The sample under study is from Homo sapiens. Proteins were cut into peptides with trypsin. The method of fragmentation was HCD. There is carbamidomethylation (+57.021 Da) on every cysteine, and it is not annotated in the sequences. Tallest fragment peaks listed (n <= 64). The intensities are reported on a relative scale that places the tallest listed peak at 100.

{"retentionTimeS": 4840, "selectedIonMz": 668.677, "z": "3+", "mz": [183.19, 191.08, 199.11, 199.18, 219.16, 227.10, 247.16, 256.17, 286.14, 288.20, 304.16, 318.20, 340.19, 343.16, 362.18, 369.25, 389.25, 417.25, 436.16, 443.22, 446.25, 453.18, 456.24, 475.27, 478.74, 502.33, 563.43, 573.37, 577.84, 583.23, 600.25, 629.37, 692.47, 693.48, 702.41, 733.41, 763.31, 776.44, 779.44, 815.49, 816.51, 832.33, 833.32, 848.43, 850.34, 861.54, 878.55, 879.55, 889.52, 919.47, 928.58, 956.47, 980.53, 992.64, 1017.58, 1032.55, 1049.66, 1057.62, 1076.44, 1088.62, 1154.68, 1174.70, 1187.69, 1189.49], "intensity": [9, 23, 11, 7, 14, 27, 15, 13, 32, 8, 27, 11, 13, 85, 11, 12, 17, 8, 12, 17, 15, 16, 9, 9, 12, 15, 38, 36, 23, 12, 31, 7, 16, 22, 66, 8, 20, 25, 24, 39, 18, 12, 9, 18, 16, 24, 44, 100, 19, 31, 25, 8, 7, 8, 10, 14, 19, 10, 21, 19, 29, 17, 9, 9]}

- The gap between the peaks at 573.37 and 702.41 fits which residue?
  Observed 129.04, residue mass 129.04, matched to glutamate (E).

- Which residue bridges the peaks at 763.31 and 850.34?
  Here the gap is 87.03, a match for serine (S) with its residue mass of 87.03.

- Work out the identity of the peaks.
  288.20 is y2, 340.19 is int. PEL, 389.25 is y3, 453.18 is b5, 502.33 is y4, 573.37 is y5, 577.84 is y10++, 600.25 is b6, 702.41 is y6, 763.31 is b7, 815.49 is y7, 832.33 is b8-H2O, 850.34 is b8, 928.58 is y8, 1057.62 is y9, 1076.44 is b10, 1154.68 is y10

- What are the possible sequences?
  {"[Carbamyl]-HGSGAFYSPELLEALTLR": "99%"}

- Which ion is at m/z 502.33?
  The ion y4 accounts for m/z 502.33: the last 4 residues (LTLR), charge 1+.

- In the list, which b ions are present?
  b5, b6, b7, b8 and b10.

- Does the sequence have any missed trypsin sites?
  Missed cleavages: none.